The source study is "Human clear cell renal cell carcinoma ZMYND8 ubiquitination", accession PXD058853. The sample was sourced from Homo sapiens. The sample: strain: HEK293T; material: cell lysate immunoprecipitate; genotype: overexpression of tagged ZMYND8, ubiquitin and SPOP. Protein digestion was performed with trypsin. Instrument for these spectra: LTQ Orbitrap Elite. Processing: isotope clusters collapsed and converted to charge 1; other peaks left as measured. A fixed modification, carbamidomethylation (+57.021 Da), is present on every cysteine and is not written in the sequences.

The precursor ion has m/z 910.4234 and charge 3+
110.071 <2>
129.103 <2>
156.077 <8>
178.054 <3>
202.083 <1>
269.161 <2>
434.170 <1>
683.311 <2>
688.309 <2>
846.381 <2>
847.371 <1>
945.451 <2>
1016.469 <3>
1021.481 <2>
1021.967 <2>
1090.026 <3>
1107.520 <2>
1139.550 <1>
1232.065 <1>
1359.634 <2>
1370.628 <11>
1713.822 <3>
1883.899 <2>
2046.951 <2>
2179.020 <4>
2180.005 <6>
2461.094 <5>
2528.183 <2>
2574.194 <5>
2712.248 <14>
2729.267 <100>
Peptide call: NSSYVHGGVDASGKPQEAVYGQNDIH
P(correct): 0.90
Other possibilities: none found
Modifications: none
Calculated mass: 2728.2477 Da
Intensity explained: 85%
Bond coverage: 12 of 25
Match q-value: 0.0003
Protein match: Ras GTPase-activating protein-binding protein 2 (G3BP2, Q9UN86)
Neutral mass: 2728.248 Da
Order taken from the database: N1-S2, S3-Y4, G7-D10, A11-K14, P15-E17, G21-D24
Ion assignments:
110.071 <2> H immonium
129.103 <2> none
156.077 <8> y1+
178.054 <3> none
202.083 <1> b2+
269.161 <2> y2+
434.170 <1> b4-H2O+
683.311 <2> y6+
688.309 <2> b6+
846.381 <2> y7+
847.371 <1> none
945.451 <2> y8+
1016.469 <3> y9+
1021.481 <2> y20++
1021.967 <2> none
1090.026 <3> y21++
1107.520 <2> b22-H2O++
1139.550 <1> y22++
1232.065 <1> none
1359.634 <2> b14+
1370.628 <11> y12+
1713.822 <3> y16+
1883.899 <2> b19+
2046.951 <2> b20+
2179.020 <4> y21+
2180.005 <6> none
2461.094 <5> b24+
2528.183 <2> y24+
2574.194 <5> b25+
2712.248 <14> none
2729.267 <100> precursor+